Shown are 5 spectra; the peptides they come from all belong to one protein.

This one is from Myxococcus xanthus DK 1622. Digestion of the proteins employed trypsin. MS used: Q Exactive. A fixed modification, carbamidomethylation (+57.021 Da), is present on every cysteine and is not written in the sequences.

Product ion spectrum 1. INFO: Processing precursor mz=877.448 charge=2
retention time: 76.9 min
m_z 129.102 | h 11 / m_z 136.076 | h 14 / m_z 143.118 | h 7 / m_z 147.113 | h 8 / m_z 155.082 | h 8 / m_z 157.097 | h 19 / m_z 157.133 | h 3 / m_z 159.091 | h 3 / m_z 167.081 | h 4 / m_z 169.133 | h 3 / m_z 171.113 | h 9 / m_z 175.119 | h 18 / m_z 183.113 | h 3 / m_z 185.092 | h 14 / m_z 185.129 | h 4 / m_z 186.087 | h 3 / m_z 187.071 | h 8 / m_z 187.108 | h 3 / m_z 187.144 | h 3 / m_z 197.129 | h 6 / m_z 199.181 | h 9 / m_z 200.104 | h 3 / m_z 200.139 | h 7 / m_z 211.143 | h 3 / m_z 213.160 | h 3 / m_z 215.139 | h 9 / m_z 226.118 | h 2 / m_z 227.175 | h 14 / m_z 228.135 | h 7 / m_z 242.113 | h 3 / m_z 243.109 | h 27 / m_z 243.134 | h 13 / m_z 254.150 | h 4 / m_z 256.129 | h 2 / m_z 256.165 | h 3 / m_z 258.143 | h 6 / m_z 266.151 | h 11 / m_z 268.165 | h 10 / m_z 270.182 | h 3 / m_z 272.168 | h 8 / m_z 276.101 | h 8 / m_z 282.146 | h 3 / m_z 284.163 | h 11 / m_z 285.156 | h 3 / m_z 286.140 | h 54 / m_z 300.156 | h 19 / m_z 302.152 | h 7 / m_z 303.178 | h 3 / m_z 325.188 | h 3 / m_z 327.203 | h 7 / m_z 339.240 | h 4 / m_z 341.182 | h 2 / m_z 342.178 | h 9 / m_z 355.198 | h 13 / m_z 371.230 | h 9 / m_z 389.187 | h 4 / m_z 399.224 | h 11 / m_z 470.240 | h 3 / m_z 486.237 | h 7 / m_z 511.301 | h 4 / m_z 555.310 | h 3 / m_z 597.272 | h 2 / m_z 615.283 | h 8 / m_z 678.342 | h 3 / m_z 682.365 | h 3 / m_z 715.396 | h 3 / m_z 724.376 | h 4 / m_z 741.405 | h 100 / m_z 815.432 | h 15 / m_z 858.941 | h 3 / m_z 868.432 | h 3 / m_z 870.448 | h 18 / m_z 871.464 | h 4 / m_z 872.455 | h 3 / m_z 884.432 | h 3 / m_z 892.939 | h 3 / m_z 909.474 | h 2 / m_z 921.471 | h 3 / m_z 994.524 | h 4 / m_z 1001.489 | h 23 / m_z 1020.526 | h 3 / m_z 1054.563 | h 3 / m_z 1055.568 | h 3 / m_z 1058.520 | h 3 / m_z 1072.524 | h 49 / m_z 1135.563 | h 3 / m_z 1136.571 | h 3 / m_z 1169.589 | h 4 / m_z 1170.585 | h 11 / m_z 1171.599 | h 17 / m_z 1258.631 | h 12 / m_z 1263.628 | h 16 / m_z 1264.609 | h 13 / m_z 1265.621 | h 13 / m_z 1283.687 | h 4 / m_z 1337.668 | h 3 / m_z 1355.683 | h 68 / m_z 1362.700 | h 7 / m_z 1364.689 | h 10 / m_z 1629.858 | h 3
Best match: VGELPSVAMEPPFQPR
Confidence: confident
Competing matches: -
Identified fragments: 129.102 = a2; 143.118 = int. VA-CO; 157.097 = b2; 167.081 = int. PS-H2O; 171.113 = int. VA; 175.119 = y1; 185.092 = int. PS; 187.071 = int. GE; 187.108 = int. SV; 211.143 = int. LP; 215.139 = int. EL-CO; 226.118 = int. QP; 243.134 = int. EL; 258.143 = a3; 282.146 = int. GEL-H2O; 286.140 = b3; 300.156 = int. GEL; 302.152 = int. VAM; 355.198 = int. PSVA; 371.230 = a4; 389.187 = int. SVAM; 399.224 = b4; 470.240 = int. PPFQ; 486.237 = int. PSVAM; 615.283 = int. PSVAME; 678.342 = y12 2+; 724.376 = y6-NH3; 741.405 = y6; 870.448 = y7; 1001.489 = y8; 1072.524 = y9; 1171.599 = y10; 1258.631 = y11; 1337.668 = y12-H2O; 1355.683 = y12
Further peaks fit a co-eluting peptide: GGQVYMDGANLNAQVGLTSPGLVGADVCHINLHK, charge 4, m/z 877.19; its peaks: 147.113 = y1; 243.109 = b3; 342.178 = b4; 511.301 = y4; 921.471 = y7; 1135.563 = y9; 1263.628 = y11; 1362.700 = y12; 1629.858 = y15

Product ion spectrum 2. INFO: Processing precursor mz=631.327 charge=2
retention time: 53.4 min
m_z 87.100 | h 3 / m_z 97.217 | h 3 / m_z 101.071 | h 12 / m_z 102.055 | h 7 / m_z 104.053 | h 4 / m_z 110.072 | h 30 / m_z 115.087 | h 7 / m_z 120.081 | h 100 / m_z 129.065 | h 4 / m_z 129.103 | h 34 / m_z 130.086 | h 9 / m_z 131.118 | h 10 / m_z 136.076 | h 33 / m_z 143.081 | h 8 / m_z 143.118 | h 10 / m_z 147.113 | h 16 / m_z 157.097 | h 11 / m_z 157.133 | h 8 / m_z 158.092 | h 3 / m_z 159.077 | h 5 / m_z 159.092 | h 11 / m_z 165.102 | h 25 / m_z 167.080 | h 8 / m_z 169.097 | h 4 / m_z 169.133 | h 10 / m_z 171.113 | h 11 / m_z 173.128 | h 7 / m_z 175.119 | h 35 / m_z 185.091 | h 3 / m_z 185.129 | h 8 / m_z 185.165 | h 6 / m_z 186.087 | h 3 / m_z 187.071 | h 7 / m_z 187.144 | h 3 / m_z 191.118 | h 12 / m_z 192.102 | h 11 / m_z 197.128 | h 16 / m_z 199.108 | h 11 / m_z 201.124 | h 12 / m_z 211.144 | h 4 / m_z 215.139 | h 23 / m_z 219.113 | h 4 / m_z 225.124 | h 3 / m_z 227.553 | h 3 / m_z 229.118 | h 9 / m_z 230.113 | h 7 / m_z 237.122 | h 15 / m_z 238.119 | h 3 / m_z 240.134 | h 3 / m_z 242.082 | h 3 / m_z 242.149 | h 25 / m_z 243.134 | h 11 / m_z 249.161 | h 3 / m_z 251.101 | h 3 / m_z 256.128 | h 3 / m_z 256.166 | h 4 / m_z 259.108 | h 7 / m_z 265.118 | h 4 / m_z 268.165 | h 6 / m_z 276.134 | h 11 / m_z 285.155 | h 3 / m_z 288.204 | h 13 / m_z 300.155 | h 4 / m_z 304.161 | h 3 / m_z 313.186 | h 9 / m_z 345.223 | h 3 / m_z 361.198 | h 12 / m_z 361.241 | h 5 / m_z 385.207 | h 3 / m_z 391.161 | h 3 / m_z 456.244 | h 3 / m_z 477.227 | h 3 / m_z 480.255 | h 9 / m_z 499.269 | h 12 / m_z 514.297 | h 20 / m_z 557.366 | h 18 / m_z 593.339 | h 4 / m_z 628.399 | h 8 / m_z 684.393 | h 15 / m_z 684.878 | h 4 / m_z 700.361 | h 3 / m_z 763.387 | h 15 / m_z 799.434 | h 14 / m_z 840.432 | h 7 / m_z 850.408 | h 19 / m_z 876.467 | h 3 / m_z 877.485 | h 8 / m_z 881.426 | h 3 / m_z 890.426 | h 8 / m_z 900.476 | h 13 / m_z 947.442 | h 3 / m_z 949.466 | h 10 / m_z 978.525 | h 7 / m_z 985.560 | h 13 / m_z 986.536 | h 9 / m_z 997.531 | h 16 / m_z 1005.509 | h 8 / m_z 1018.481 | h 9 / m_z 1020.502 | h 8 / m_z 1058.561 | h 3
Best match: AAVAVSSVTDWR
Confidence: probable
Competing matches: -
Identified fragments: 115.087 = a2; 143.081 = b2; 158.092 = y1-NH3; 159.092 = immonium W; 175.119 = y1; 242.149 = b3; 313.186 = b4; 361.198 = y2; 763.387 = y6; 850.408 = y7; 949.466 = y8; 1020.502 = y9

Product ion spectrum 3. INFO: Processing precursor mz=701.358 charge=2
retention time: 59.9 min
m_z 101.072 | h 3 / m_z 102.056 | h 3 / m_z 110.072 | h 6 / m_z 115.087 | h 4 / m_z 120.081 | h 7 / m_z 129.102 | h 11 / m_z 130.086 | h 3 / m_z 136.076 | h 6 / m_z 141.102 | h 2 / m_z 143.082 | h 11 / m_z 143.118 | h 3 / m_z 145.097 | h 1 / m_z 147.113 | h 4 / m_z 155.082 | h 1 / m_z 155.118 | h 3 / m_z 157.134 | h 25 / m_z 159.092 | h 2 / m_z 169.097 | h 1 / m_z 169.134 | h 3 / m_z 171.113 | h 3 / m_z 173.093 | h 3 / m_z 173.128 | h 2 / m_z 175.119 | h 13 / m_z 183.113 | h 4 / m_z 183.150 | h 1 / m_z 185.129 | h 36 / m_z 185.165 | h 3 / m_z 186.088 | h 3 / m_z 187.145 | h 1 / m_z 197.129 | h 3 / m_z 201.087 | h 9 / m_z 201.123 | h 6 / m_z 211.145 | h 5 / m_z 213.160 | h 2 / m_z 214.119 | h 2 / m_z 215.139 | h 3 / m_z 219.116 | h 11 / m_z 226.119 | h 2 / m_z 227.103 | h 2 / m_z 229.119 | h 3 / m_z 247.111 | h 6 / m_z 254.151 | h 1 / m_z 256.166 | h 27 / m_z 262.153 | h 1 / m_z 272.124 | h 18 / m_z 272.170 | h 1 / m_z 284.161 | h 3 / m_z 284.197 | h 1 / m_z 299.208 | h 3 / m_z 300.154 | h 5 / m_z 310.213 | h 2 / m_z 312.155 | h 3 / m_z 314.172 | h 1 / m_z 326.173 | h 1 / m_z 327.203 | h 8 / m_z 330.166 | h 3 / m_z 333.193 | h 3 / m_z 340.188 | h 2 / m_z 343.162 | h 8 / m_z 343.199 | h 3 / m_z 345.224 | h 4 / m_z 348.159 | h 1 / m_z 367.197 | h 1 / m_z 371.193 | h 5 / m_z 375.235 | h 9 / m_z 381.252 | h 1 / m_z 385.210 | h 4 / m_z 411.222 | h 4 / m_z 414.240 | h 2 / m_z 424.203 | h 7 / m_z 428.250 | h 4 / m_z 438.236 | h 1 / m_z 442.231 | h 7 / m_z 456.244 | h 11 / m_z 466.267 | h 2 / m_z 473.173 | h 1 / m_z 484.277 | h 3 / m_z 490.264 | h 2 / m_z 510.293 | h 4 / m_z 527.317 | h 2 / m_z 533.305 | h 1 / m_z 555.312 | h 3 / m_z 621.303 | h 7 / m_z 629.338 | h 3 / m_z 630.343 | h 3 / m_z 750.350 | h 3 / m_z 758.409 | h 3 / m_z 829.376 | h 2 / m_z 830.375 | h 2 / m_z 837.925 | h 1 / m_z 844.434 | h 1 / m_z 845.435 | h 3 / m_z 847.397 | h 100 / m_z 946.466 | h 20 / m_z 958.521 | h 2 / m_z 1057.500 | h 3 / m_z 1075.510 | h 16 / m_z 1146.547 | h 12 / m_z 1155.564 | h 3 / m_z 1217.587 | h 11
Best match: ALAAEVPEMDLSR
Confidence: confident
Competing matches: -
Identified fragments: 102.056 = immonium E; 115.087 = int. AA-CO; 143.082 = int. AA; 157.134 = a2; 169.134 = int. VP-CO; 173.093 = int. AE-CO; 173.128 = int. LS-CO; 175.119 = y1; 183.113 = int. LS-H2O; 185.129 = b2; 197.129 = int. VP; 201.087 = int. AE; 201.123 = int. LS; 227.103 = int. PE; 229.119 = int. EV; 256.166 = b3; 262.153 = y2; 272.124 = int. AAE; 299.208 = a4; 300.154 = int. AEV; 326.173 = int. EVP; 327.203 = b4; 371.193 = int. AAEV; 375.235 = y3; 385.210 = int. LAAE; 424.203 = y7 2+; 428.250 = a5; 438.236 = b5-H2O; 456.244 = b5; 473.173 = int. PEMD; 490.264 = y4; 527.317 = a6; 555.312 = b6; 621.303 = y5; 750.350 = y6; 830.375 = y7-NH3; 847.397 = y7; 946.466 = y8; 1057.500 = y9-H2O; 1075.510 = y9; 1146.547 = y10; 1217.587 = y11

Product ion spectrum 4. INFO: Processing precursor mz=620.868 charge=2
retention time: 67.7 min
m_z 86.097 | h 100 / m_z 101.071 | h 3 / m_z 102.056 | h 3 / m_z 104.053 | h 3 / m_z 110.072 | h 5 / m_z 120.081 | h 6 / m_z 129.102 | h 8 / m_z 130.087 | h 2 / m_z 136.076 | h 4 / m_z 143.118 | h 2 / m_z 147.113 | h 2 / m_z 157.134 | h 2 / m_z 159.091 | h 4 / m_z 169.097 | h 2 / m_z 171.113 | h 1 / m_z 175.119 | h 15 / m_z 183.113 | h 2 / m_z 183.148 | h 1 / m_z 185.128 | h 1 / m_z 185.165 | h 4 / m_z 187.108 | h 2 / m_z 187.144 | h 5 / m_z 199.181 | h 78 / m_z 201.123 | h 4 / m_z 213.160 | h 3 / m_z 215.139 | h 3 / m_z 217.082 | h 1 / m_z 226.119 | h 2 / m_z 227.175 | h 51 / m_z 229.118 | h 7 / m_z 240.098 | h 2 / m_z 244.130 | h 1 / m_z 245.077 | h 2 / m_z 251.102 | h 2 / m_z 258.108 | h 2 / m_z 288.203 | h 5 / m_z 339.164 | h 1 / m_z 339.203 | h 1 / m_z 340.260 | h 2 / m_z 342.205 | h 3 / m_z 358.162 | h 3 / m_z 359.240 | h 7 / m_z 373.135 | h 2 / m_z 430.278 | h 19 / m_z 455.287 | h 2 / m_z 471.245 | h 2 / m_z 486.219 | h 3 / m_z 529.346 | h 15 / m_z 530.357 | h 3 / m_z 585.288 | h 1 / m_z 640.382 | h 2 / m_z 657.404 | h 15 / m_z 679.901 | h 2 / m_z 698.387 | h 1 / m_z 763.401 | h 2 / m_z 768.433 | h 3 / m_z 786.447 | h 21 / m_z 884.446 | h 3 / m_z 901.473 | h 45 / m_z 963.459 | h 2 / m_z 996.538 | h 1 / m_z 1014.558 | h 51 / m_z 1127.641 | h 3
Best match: LLLDEQVAALR
Confidence: confident
Competing matches: -
Identified fragments: 86.097 = immonium L/I; 101.071 = immonium Q; 102.056 = immonium E; 143.118 = int. VA-CO; 157.134 = int. AL-CO; 171.113 = int. VA; 175.119 = y1; 185.128 = int. AL; 199.181 = a2; 201.123 = int. LD-CO; 217.082 = int. DE-CO; 227.175 = b2; 229.118 = int. LD; 240.098 = int. EQ-H2O; 245.077 = int. DE; 258.108 = int. EQ; 288.203 = y2; 340.260 = b3; 342.205 = int. LLD; 358.162 = int. LDE; 359.240 = y3; 373.135 = int. DEQ; 430.278 = y4; 455.287 = b4; 471.245 = int. LLDE; 486.219 = int. LDEQ; 529.346 = y5; 640.382 = y6-NH3; 657.404 = y6; 768.433 = y7-H2O; 786.447 = y7; 884.446 = y8-NH3; 901.473 = y8; 1014.558 = y9; 1127.641 = y10

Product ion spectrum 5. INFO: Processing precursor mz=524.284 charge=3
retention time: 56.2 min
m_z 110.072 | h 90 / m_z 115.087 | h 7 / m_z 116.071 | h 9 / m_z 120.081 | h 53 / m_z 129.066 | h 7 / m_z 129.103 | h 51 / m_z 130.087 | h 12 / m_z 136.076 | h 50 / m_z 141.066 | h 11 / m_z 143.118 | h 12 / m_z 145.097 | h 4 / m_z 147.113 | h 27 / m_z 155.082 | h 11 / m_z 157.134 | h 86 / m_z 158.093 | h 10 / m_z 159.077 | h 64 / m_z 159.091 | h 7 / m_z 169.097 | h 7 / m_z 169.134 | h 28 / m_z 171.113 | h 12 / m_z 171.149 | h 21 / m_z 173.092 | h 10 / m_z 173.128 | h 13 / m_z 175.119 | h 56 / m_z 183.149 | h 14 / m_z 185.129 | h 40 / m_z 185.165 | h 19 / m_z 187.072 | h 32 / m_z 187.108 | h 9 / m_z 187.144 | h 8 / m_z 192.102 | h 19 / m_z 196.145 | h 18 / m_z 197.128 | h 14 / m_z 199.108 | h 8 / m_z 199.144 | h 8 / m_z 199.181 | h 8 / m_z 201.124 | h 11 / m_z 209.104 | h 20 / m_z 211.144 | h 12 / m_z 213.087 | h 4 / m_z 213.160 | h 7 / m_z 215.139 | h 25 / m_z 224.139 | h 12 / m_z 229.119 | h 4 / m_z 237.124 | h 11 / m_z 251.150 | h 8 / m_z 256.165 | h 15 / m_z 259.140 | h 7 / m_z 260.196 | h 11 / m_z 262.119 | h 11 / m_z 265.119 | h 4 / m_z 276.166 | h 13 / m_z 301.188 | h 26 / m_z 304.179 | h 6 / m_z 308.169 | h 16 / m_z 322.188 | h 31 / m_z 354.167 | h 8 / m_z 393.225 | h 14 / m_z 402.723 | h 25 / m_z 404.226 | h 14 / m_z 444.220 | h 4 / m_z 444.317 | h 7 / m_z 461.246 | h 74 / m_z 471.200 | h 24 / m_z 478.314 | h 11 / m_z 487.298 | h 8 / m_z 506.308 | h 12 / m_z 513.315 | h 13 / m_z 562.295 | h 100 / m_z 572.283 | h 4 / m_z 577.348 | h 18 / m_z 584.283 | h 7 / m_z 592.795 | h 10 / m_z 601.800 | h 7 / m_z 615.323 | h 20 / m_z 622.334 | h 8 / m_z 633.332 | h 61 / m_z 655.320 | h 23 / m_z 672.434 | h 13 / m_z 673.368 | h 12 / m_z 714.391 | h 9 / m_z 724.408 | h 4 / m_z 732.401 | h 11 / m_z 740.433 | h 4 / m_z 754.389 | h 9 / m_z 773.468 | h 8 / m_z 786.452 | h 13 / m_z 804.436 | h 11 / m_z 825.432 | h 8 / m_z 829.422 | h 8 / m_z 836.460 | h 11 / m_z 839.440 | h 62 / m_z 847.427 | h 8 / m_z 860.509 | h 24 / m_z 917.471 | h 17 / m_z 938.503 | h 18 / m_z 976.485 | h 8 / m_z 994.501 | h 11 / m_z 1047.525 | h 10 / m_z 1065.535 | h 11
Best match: ALALHAFDVATGQTR
Confidence: confident
Competing matches: -
Identified fragments: 110.072 = immonium H; 120.081 = immonium F; 141.066 = int. TG-H2O; 143.118 = int. VA-CO; 145.097 = int. AT-CO; 155.082 = int. AT-H2O; 157.134 = a2; 158.093 = y1-NH3; 159.077 = int. TG; 171.113 = int. VA; 173.092 = int. AT; 175.119 = y1; 185.129 = b2; 209.104 = int. HA; 251.150 = int. LH; 256.165 = b3; 259.140 = y2-NH3; 276.166 = y2; 308.169 = y6-H2O 2+; 322.188 = int. ALH; 393.225 = int. ALHA; 404.226 = y3; 444.220 = y4-NH3; 461.246 = y4; 471.200 = int. HAFD; 478.314 = a5; 506.308 = b5; 562.295 = y5; 577.348 = b6; 592.795 = y11-H2O 2+; 601.800 = y11 2+; 615.323 = y6-H2O; 633.332 = y6; 714.391 = y7-H2O; 724.408 = b7; 732.401 = y7; 829.422 = y8-H2O; 839.440 = b8; 847.427 = y8; 938.503 = b9; 976.485 = y9-H2O; 994.501 = y9; 1047.525 = y10-H2O; 1065.535 = y10

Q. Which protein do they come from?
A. Dipeptidyl peptidase IV (dpp4, Q1DEY9).

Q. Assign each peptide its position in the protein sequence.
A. ALALHAFDVATGQTR (101-115), VGELPSVAMEPPFQPR (497-512), LLLDEQVAALR (600-610), ALAAEVPEMDLSR (611-623), AAVAVSSVTDWR (649-660).

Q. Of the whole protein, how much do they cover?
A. Covered: 67 of 762 residues = 9%.